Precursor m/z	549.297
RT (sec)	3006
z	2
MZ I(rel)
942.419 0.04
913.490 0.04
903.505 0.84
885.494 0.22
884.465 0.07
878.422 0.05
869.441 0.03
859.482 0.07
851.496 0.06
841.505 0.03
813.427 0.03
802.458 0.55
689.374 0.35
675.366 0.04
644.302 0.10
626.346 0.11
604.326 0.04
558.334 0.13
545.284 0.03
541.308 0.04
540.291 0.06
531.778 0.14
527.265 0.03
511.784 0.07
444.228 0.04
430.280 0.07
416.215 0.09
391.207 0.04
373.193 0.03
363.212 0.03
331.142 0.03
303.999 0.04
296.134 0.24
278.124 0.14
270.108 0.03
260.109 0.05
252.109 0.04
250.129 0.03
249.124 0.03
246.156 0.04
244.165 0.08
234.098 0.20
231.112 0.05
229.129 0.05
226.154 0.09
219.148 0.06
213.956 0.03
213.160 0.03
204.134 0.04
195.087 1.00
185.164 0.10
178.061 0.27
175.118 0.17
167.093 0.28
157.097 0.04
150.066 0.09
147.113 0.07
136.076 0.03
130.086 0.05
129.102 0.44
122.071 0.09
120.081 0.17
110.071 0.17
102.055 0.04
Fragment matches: 110.07 -> imm(H); 167.09 -> a2; 175.12 -> y1; 195.09 -> b2; 229.13 -> y2-NH3; 246.16 -> y2; 278.12 -> b3-H2O; 296.13 -> b3; 331.14 -> internal-MQA; 391.21 -> b4-H2O; 430.28 -> y4; 444.23 -> internal-LMQA; 511.78 -> y9-H2O(2+); 540.29 -> prec-H2O(2+); 541.31 -> y5-NH3; 558.33 -> y5; 689.37 -> y6; 802.46 -> y7; 885.49 -> y8-H2O; 903.51 -> y8
Best hit: GHTLMQAIAR
Estimated probability: 99%
Modifications: none | Calculated mass: 1096.5811 Da | Intensity explained: 58% | Bond coverage: 7 of 9 | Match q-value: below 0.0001 | Protein: Type I restriction enzyme endonuclease subunit (hsdR, A0AAI8QI75) | Observed mass: 1096.579 Da | Order taken from the database: G1-H2, A7-I8

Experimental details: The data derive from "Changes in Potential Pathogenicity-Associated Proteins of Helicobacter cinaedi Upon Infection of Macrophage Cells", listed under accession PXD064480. Source species: Helicobacter cinaedi CCUG 18818 = ATCC BAA-847. Peptides were generated by digestion with trypsin. These spectra were measured on Q Exactive HF.